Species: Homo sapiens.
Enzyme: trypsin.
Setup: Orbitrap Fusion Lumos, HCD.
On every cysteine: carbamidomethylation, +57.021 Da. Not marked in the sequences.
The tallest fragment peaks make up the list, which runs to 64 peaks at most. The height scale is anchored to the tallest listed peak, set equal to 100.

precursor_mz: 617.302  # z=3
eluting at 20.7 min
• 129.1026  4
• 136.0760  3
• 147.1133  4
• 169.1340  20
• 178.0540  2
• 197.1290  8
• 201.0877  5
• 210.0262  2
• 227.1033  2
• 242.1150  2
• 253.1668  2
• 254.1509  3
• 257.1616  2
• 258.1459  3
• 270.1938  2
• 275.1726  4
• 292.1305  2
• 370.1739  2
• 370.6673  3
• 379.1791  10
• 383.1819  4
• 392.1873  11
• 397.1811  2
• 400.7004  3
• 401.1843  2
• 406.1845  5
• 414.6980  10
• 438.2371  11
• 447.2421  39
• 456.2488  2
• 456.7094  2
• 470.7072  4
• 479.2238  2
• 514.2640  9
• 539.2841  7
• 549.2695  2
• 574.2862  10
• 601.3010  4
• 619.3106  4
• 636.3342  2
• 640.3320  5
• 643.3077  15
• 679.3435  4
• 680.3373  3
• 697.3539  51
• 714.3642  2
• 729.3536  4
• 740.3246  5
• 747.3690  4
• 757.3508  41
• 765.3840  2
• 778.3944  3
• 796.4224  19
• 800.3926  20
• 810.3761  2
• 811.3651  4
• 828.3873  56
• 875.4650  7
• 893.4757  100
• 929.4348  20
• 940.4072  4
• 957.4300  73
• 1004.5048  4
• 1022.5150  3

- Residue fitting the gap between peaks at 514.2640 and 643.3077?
  Subtraction gives 129.0437, which matches the residue mass of glutamate (E) (129.0426).

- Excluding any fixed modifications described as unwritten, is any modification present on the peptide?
  No.

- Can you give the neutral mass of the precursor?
  1848.884 Da; that is (m/z − 1.00728) times 3.

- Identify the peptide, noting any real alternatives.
  LREDENAEPVGTTYQK
Confidence: 99%

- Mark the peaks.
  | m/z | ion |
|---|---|
| 129.1026 | y1-18 |
| 136.0760 | imm. Y |
| 147.1133 | y1 |
| 169.1340 | int. PV-28 |
| 197.1290 | int. PV |
| 201.0877 | int. AE |
| 227.1033 | int. EP |
| 253.1668 | b2-17 |
| 254.1509 | int. PVG |
| 257.1616 | y2-18 |
| 258.1459 | y2-17 |
| 270.1938 | b2 |
| 275.1726 | y2 |
| 292.1305 | int. YQ |
| 370.1739 | b6-18^2 |
| 370.6673 | b6-17^2 |
| 379.1791 | b6^2 |
| 406.1845 | b7-17^2 |
| 414.6980 | b7^2 |
| 438.2371 | y3 |
| 447.2421 | y8^2 |
| 456.2488 | int. PVGTT |
| 470.7072 | b8-17^2 |
| 479.2238 | b8^2 |
| 514.2640 | b4 |
| 539.2841 | y4 |
| 619.3106 | int. PVGTTY |
| 640.3320 | y5 |
| 643.3077 | b5 |
| 679.3435 | y6-18 |
| 697.3539 | y6 |
| 729.3536 | a6 |
| 740.3246 | b6-17 |
| 757.3508 | b6 |
| 796.4224 | y7 |
| 800.3926 | a7 |
| 810.3761 | b7-18 |
| 811.3651 | b7-17 |
| 828.3873 | b7 |
| 875.4650 | y8-18 |
| 893.4757 | y8 |
| 929.4348 | a8 |
| 940.4072 | b8-17 |
| 957.4300 | b8 |
| 1004.5048 | y9-18 |
| 1022.5150 | y9 |

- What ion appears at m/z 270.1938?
  m/z 270.1938 corresponds to b2, i.e. the first 2 residues (LR), charge 1+.

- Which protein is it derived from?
  Drebrin (DBN1, Q16643), residues 150 to 165.

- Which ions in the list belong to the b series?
  b2, b4, b5, b6, b7 and b8.

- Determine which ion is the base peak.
  m/z 893.4757: y8, the last 8 residues (PVGTTYQK), charge 1+.